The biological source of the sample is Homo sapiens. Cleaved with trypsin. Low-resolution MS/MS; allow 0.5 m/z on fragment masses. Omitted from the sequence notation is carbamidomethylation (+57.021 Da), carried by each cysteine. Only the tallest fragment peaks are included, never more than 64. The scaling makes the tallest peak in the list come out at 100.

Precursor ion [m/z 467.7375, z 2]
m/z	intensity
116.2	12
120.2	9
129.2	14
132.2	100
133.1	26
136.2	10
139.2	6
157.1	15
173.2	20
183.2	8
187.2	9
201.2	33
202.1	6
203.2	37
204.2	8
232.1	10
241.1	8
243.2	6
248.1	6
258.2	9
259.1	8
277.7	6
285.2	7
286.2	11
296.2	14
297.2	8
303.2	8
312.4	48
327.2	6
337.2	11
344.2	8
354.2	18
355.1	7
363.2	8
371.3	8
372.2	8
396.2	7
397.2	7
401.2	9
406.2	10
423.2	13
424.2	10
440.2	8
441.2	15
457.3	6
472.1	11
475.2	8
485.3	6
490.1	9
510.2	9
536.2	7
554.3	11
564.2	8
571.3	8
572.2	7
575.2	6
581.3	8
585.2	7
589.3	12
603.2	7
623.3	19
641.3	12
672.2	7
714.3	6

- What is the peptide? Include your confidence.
  1. ISIGGGSCAI	99%

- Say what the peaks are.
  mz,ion
132.2,y1
203.2,y2
201.2,b2
173.2,a2
296.2,b3-H2O
554.3,b7-H2O
286.2,a3
371.3,b4
183.2,b2-H2O
564.2,y6
363.2,y3
603.2,y7-H2O
714.3,b8-H2O
485.3,b6

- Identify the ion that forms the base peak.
  The peak at m/z 132.2 is assigned to y1, which represents the last residue (I), charge 1+.

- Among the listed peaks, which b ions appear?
  b2, b4 and b6.

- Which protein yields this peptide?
  Keratin, type II cytoskeletal 6A (KRT6A, P02538), residues 70 to 79 (shared; other genes: 2).